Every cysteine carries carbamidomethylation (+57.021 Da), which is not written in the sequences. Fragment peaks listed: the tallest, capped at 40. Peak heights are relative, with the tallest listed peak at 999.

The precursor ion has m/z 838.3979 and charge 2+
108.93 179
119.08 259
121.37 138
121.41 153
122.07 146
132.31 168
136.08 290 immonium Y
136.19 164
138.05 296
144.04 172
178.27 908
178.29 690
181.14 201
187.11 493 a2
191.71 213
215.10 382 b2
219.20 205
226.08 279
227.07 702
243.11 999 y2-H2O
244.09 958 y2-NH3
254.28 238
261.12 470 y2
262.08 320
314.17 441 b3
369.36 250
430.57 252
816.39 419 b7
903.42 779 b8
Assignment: VDVYTTHSPAGTSVQN
Assignment confidence: 90%
Precursor error: -2.2 ppm
Explained intensity: 47%
Protein's organism: Homo sapiens
Cleavage: one end was not made by the enzyme
Residues whose order the peaks leave open: V1-D2, Y4-H7, P9-V14, Q15-N16

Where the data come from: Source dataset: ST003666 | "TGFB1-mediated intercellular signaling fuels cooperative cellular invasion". Organism: Homo sapiens. Proteins were proteolysed with trypsin. Mass spectrometer Thermo Orbitrap Fusion Lumos Tribrid, fragmentation HCD.